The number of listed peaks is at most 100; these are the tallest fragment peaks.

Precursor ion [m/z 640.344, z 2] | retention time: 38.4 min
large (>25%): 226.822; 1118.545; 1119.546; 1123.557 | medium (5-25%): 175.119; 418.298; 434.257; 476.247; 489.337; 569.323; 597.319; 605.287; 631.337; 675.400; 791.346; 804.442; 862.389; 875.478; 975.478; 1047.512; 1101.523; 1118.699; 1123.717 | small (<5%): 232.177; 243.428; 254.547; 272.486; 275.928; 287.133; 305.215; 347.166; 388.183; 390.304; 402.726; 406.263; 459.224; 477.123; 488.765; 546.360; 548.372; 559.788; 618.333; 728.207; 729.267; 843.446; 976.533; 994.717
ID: [TMTpro]-LAGEQ[Deamidated]ATER (0.99)
Modified residues: a TMTpro tag on the N-terminus and deamidation on Q5 | Elemental formula: C47[13C]7H91N13[15N]2O20 | Calculated mass: 1278.6740 Da | Bond coverage: 8 of 8 | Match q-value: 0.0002 | Stretches of unproven order: none
Assignments: 175.119 y1 | 287.133 y2-NH3 | 305.215 tag ion | 388.183 y3-NH3 | 390.304 a1 | 418.298 b1 | 459.224 y4-NH3 | 476.247 y4 | 489.337 b2 | 546.360 b3 | 605.287 y5 | 631.337 precursor-H2O²⁺ | 675.400 b4 | 791.346 y7 | 804.442 b5 | 862.389 y8 | 875.478 b6 | 976.533 b7

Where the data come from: The protein sample was treated with trypsin for digestion. Instrument | Orbitrap Fusion Lumos.